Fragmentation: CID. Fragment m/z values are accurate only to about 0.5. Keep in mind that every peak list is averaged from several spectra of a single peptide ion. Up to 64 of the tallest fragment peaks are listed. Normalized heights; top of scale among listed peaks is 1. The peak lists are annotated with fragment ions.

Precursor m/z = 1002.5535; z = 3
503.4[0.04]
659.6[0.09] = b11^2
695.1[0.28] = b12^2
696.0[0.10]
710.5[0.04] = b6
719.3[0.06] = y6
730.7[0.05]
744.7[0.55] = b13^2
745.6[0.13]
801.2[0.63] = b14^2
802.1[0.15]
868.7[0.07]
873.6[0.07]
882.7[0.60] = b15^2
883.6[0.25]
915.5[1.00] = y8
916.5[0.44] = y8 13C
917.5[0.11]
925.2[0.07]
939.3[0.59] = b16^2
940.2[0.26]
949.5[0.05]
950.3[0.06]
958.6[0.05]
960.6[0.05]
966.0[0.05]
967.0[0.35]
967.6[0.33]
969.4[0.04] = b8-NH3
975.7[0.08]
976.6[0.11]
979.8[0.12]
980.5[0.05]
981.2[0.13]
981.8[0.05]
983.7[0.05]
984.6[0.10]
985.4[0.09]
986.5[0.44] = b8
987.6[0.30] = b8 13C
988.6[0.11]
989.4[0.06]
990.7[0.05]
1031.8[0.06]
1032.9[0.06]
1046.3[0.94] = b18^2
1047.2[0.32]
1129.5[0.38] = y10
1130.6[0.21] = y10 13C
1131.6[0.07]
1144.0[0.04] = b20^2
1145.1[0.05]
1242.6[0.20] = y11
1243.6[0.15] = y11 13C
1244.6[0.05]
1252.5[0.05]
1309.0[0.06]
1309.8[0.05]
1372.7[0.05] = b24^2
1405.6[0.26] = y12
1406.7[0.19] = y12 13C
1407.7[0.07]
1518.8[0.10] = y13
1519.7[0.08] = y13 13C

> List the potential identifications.
RLTLPEYLPPHAVIYIDVPVSEIQSR
ID confidence: 99%
Alternatives: none close